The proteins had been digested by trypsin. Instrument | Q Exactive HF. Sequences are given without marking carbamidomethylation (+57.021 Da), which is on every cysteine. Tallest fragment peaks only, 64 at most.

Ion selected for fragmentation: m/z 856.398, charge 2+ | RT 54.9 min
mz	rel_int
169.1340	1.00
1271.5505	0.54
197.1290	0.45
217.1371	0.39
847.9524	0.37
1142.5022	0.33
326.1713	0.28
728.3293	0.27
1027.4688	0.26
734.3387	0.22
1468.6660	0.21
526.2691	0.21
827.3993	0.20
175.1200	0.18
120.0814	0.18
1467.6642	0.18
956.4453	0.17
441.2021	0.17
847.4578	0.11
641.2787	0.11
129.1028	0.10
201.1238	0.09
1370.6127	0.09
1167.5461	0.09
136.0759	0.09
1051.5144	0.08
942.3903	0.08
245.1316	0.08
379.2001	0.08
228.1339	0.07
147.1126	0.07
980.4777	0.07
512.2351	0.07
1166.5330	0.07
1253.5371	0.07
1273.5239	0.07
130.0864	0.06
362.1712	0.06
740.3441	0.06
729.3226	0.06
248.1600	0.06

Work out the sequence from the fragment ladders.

With a charge of 2+, the precursor at m/z 856.398 amounts to 1710.781 Da as a neutral molecule.

From the C-terminus, the y series, with water plus one proton (19.018) as its origin:
y1 147.1126: +128.0948 = K
y2 248.1600: +101.0474 = T
y3 379.2001: +131.0401 = M
y4 526.2691: +147.0690 = F
y6 728.3293: +202.0602 = a gap that may be A + M, or D + S (this step gives no order)
y7 827.3993: +99.0700 = V
y8 956.4453: +129.0460 = E
y9 1027.4688: +71.0235 = A
y10 1142.5022: +115.0334 = D
y11 1271.5505: +129.0483 = E
y12 1370.6127: +99.0622 = V
y13 1467.6642: +97.0515 = P
From the final y ion to the full peptide (MH+): 244.12 = a gap that may be F + P, or L/I + M (this step gives no order)

Result: [244.12]PVEDAEV[202.0602]FMTK, incomplete where a mass is shown.

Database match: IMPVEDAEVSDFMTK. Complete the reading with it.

- IM: calculated 244.125, observed 244.12
- SD: calculated 202.059, observed 202.0602
The whole peptide comes to 1710.784 Da, against 1710.781 measured.

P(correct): 0.99
Identified fragments: 169.1340 is PV-CO internal, 1271.5505 is y11, 197.1290 is PV internal, 217.1371 is a2, 1142.5022 is y10, 326.1713 is PVE internal, 728.3293 is y6, 1027.4688 is y9, 734.3387 is y13^2+, 1468.6660 is y13 isotope, 526.2691 is y4, 827.3993 is y7, 120.0814 is F immonium, 1467.6642 is y13, 956.4453 is y8, 641.2787 is PVEDAE internal, 129.1028 is y1-H2O, 1370.6127 is y12, 245.1316 is b2, 379.2001 is y3, 147.1126 is y1, 512.2351 is PVEDA internal, 1253.5371 is y11-H2O, 130.0864 is y1-NH3, 362.1712 is y3-NH3, 248.1600 is y2